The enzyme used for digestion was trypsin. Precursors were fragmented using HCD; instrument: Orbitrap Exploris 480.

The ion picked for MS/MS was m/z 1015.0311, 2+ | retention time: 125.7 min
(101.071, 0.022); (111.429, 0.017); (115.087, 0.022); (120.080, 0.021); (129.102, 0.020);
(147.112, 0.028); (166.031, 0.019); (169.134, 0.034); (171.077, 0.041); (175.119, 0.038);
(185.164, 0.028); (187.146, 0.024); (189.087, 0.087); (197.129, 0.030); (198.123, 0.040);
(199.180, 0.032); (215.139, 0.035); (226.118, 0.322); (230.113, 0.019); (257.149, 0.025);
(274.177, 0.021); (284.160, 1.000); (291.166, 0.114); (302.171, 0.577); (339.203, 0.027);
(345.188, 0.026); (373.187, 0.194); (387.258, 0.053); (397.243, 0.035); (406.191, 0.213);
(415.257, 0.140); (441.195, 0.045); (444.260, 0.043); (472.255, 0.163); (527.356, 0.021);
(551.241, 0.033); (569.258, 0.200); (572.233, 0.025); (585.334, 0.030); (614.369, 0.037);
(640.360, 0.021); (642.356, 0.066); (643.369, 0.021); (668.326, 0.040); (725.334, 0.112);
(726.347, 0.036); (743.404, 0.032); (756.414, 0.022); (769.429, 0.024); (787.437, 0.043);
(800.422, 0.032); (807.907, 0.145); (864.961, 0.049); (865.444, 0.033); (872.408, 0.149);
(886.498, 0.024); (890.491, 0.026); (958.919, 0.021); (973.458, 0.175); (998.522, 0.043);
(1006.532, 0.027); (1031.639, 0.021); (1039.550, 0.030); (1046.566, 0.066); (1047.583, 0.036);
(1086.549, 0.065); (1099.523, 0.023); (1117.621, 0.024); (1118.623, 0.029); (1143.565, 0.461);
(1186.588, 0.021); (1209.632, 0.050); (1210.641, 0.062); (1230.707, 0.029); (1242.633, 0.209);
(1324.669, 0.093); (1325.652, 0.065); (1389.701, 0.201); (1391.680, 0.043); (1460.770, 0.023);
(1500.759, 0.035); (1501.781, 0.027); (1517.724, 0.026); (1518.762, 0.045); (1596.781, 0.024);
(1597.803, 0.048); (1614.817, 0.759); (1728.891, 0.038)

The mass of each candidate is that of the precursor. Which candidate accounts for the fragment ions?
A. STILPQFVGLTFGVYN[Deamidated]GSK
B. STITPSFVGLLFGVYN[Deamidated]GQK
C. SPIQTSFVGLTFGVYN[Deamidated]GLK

The answer is STILPQFVGLTFGVYN[Deamidated]GSK, option A.

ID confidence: 99%
Explained peaks: 101.071 = imm(Q) | 120.080 = imm(F) | 129.102 = y1-H2O | 147.112 = y1 | 171.077 = b2-H2O | 187.146 = int TI-CO | 189.087 = b2 | 197.129 = int TI-H2O | 198.123 = int PQ-CO | 215.139 = int TI | 226.118 = int PQ | 274.177 = a3 | 284.160 = b3-H2O | 291.166 = y3 | 302.171 = b3 | 339.203 = int LPQ | 373.187 = int PQF | 387.258 = a4 | 397.243 = b4-H2O | 406.191 = y4 | 415.257 = b4 | 472.255 = int PQFV | 551.241 = y5-H2O | 569.258 = y5 | 640.360 = b6 | 642.356 = int PQFVGL | 668.326 = y6 | 725.334 = y7 | 769.429 = b7-H2O | 787.437 = b7 | 807.907 = y15++ | 872.408 = y8 | 886.498 = b8 | 973.458 = y9 | 1006.532 = prec-NH3++ | 1086.549 = y10 | 1143.565 = y11 | 1242.633 = y12 | 1389.701 = y13 | 1500.759 = y14-NH3 | 1596.781 = y15-H2O | 1597.803 = y15-NH3 | 1614.817 = y15